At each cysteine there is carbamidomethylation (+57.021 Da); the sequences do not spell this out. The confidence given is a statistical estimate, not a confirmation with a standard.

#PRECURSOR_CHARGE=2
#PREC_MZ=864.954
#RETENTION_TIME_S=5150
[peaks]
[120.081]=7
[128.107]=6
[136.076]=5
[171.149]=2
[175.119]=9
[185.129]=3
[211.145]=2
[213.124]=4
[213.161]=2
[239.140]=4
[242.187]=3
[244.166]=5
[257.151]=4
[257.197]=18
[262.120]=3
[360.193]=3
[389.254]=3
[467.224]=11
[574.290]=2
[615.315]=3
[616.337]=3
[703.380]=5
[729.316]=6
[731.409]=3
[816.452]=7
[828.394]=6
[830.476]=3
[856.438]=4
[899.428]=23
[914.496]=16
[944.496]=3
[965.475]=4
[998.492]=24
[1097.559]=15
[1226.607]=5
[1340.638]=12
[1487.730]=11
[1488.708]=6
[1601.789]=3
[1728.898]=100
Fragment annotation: 1728.90 (precursor), 998.49 (y8), 899.43 (y7), 1097.56 (y9), 1340.64 (y11), 1487.73 (y12), 467.22 (y3), 175.12 (y1), 120.08 (imm. F), 828.39 (y6), 729.32 (y5), 136.08 (imm. Y), 1226.61 (y10), 856.44 (precursor-NH3^2), 731.41 (b6), 830.48 (b7), 262.12 (int FN), 389.25 (b3), 615.32 (b5-NH3), 242.19 (b2)
Rank 1: KLFNEVVAVFDYER
How sure: 99%
Mods: none
Molecular formula: C81H121N19O23
Calculated monoisotopic mass: 1727.8883 Da
Bonds covered: 10 of 13
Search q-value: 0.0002
Neutral mass: 1727.893 Da
Residues whose order the peaks leave open: K1-L2, F10-D11, Y12-E13

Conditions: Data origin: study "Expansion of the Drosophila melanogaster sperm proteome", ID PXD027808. The sample comes from Drosophila melanogaster. Recorded for this sample: strain: w1118; material: sperm from seminal vesicles; time: 7 days old; medium: cornmeal medium. The enzyme used for digestion was trypsin. Spectra were acquired on Q Exactive.